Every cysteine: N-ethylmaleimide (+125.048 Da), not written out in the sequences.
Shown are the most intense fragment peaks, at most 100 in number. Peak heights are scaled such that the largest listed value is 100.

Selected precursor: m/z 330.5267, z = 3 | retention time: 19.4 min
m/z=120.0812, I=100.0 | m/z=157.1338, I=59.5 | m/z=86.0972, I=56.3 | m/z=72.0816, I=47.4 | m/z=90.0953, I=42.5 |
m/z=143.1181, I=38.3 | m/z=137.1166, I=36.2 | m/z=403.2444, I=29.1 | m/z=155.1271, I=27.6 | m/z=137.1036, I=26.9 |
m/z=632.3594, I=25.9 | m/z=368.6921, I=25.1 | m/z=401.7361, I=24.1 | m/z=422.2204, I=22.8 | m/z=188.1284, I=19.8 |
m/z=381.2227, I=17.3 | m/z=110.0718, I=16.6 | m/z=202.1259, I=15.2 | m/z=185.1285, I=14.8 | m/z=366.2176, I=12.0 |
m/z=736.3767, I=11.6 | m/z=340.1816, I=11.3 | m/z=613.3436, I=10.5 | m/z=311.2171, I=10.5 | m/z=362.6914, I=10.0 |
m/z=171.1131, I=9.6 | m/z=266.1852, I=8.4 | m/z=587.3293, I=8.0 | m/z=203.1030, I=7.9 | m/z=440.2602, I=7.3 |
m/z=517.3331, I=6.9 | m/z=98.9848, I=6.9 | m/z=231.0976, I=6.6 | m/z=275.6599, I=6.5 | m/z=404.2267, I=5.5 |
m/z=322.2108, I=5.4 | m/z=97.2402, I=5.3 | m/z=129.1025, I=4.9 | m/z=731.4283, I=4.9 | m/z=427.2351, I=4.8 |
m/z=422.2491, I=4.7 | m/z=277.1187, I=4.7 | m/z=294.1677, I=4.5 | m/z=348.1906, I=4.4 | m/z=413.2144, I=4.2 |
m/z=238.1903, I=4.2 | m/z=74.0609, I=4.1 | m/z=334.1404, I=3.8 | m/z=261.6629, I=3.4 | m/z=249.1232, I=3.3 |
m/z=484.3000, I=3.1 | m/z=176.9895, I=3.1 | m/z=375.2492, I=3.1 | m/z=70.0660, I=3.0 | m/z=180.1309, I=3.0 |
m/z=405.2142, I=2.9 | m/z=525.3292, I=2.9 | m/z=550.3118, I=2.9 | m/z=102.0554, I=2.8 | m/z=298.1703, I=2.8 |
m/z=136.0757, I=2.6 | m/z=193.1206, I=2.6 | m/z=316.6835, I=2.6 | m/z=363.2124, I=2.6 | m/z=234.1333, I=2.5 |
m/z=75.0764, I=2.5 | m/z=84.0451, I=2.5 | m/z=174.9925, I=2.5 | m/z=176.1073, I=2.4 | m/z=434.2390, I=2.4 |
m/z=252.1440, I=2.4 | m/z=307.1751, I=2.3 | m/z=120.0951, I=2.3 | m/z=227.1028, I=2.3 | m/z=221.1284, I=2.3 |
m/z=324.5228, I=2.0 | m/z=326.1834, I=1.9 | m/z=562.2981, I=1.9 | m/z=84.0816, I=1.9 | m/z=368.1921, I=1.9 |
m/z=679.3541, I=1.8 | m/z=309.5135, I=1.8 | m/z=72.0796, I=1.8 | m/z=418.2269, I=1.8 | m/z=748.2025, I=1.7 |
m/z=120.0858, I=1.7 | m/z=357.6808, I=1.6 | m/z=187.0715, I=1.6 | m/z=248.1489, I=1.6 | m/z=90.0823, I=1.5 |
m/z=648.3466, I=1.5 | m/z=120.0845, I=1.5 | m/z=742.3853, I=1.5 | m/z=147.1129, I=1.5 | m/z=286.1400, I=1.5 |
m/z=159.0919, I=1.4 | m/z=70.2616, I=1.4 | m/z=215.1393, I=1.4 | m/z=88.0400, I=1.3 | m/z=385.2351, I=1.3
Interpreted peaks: 72.0816 is imm(V), 84.0451 is imm(E-H2O), 102.0554 is imm(E), 110.0718 is imm(H), 120.0812 is imm(F), 137.1166 is y1-H2O, 155.1271 is y1, 193.1206 is b3-H2O++, 202.1259 is b3++, 238.1903 is a2, 266.1852 is b2, 275.6599 is b4++, 286.1400 is int EGV, 294.1677 is y5++, 311.2171 is y3, 324.5228 is p-H2O+++, 334.1404 is int FEG, 340.1816 is b5++, 368.6921 is b6++, 375.2492 is a3, 385.2351 is b3-H2O, 403.2444 is b3, 418.2269 is b7++, 422.2491 is y4-H2O, 440.2602 is y4, 550.3118 is b4, 587.3293 is y5, 679.3541 is b5, 736.3767 is b6
Rank 1: R[Label:13C(6)15N(4)]VHFEGVK[Label:13C(6)15N(2)]
Probability: 98%
PTMs: a heavy SILAC label on R1 and a heavy SILAC label on K8; Molecular formula: C32[13C]12H70N8[15N]6O11; Monoisotopic mass: 988.5573 Da; Explained intensity: 42%; Bond coverage: 6 of 7; Organism: Drosophila melanogaster

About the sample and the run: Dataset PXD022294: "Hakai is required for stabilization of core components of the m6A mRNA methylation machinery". Material from Drosophila melanogaster was analysed. Recorded for this sample: strain: S2R+; material: cells; silac mix: Hakai knockdown (heavy) vs lacZ control knockdown (light), forward. Enzyme used for proteolysis: trypsin. The measurements used Q Exactive Plus as the mass spectrometer and HCD for fragmentation.